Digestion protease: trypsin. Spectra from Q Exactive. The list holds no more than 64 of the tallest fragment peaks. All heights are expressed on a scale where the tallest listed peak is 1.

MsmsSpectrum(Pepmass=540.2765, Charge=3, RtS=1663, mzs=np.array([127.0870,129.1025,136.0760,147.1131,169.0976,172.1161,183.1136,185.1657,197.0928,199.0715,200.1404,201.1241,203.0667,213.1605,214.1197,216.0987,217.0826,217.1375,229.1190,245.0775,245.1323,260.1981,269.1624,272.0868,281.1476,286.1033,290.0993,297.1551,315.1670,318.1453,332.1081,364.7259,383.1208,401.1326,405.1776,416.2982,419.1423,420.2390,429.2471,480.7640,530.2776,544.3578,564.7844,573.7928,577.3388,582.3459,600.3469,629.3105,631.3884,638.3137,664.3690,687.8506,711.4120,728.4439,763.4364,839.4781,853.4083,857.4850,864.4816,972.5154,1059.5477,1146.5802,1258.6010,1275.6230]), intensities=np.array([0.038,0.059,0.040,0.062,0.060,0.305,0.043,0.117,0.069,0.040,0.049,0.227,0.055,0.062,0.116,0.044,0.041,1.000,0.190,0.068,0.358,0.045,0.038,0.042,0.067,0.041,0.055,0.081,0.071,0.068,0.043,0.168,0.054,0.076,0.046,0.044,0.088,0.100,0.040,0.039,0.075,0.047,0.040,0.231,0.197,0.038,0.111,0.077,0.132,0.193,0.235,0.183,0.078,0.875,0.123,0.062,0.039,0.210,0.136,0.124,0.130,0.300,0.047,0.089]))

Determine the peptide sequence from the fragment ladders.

The 3+ precursor at m/z 540.2765 corresponds to a neutral mass of 1617.808 Da.

The y series goes from the C-terminus, and its starting value is water plus a proton (19.018):
y1 147.1131: +128.0953 = K
y3 416.2982: +269.1851 = a gap, perhaps L/I + R
y4 544.3578: +128.0596 = Q
y5 631.3884: +87.0306 = S
y6 728.4439: +97.0555 = P
y7 857.4850: +129.0411 = E
y8 972.5154: +115.0304 = D
y9 1059.5477: +87.0323 = S
y10 1146.5802: +87.0325 = S
y11 1275.6230: +129.0428 = E
From the final y ion to the whole peptide (MH+): 343.19 = unidentified residues

Partial sequence: (343.19 Da)ESSDEPSQ(269.1851 Da)K.

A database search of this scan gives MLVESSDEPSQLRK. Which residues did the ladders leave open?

343.19: MLV, 343.193 by calculation
269.1851: LR, 269.185 by calculation
Total: 1617.803 Da calculated, 1617.808 Da from the precursor.

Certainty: almost certain, 99%
Peak labels: 129.1025 -> y1-H2O | 147.1131 -> y1 | 185.1657 -> int LV-CO | 199.0715 -> int ES-H2O | 200.1404 -> y3-NH3++ | 201.1241 -> int VE-CO | 203.0667 -> int SD | 213.1605 -> int LV | 216.0987 -> int SQ | 217.0826 -> int ES | 217.1375 -> a2 | 229.1190 -> int VE | 245.0775 -> int DE | 245.1323 -> b2 | 272.0868 -> int SSD-H2O | 290.0993 -> int SSD | 332.1081 -> int SDE | 364.7259 -> y6++ | 416.2982 -> y3 | 419.1423 -> int ESSD | 420.2390 -> y7-H2O++ | 429.2471 -> y7++ | 530.2776 -> y9++ | 544.3578 -> y4 | 564.7844 -> y10-H2O++ | 573.7928 -> y10++ | 629.3105 -> y11-H2O++ | 631.3884 -> y5 | 638.3137 -> y11++ | 687.8506 -> y12++ | 711.4120 -> y6-NH3 | 728.4439 -> y6 | 839.4781 -> y7-H2O | 857.4850 -> y7 | 972.5154 -> y8 | 1059.5477 -> y9 | 1146.5802 -> y10 | 1258.6010 -> y11-NH3 | 1275.6230 -> y11
Another precursor seems to contribute: VNTVSPGYIK (2+), giving 214.1197 -> b2 | 260.1981 -> y2 | 315.1670 -> b3 | 577.3388 -> y5 | 664.3690 -> y6 | 763.4364 -> y7 | 864.4816 -> y8